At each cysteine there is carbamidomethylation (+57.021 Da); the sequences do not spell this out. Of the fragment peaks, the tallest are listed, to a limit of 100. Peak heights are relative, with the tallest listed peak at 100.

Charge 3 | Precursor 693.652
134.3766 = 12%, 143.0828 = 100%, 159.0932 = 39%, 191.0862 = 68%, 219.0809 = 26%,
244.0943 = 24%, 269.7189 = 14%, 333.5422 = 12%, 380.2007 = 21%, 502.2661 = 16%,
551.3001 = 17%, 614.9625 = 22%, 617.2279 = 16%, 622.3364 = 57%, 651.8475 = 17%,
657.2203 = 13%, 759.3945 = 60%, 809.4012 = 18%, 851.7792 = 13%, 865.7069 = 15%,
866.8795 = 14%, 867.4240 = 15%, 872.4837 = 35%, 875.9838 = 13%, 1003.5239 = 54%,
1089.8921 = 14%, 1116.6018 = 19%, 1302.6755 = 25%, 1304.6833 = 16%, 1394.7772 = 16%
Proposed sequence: SMQDEWDALMLHAFTQR, very strong
Mods: none; Chemical formula: C90H135N25O28S2; Monoisotopic mass: 2077.9350 Da; Protein's organism: Trichoplusia ni; Measured neutral mass: 2077.934 Da
Peaks accounted for: y4 = 551.3001, y5 = 622.3364, y6 = 759.3945, y6++ = 380.2007, y7 = 872.4837, y8 = 1003.5239, y8++ = 502.2661, y9 = 1116.6018, y11 = 1302.6755, y11++ = 651.8475, y13++ = 809.4012, b2 = 219.0809, a2 = 191.0862, internal-QD = 244.0943, imm(W) = 159.0932

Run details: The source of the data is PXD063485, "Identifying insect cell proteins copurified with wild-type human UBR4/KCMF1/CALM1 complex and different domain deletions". Biological source: Trichoplusia ni. Sample details: strain: High Five cells; material: purified recombinant human UBR4/KCMF1/CALM1 complex with copurified insect proteins; extract: HisTrap affinity and size-exclusion purification. The digestion used trypsin. Instrument: Orbitrap Exploris 480 (fragmentation by HCD).